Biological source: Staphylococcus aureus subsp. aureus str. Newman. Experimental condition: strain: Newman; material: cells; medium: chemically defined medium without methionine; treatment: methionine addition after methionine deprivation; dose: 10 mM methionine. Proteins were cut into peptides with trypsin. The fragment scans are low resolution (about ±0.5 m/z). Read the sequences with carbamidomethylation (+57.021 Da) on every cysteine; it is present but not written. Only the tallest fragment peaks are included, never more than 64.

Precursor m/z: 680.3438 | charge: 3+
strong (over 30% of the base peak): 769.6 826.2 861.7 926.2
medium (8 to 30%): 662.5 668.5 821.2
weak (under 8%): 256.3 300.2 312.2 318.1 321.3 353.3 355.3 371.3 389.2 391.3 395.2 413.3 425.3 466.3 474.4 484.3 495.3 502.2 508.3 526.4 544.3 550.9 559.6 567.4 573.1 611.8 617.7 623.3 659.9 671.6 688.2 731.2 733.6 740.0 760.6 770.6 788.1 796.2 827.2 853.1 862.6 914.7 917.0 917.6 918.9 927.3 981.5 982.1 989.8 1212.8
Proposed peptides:
  STEALYEQQQQIQHGIR(+10.01) | 0.99
Calculated monoisotopic mass: 2038.0107 Da
Error: -0.6 ppm
Intensity explained: 66%
Cleavages seen: 6 of 16
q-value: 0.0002
From protein: Uncharacterized protein (NWMN_2485, A0A0H3KAQ4)
Position in protein: 77-93
Species: Staphylococcus aureus
Neutral mass: 2038.010 Da
Peaks accounted for:
b3-18	300.2
b4-18	371.3
b4	389.2
b5-18	484.3
b5	502.2
y9^2+	559.6
y10^2+	623.3
y11^2+	688.2
y12-18^2+	760.6
y12^2+	769.6
y13^2+	826.2
y7 or y14^2+	861.7
y15^2+	926.2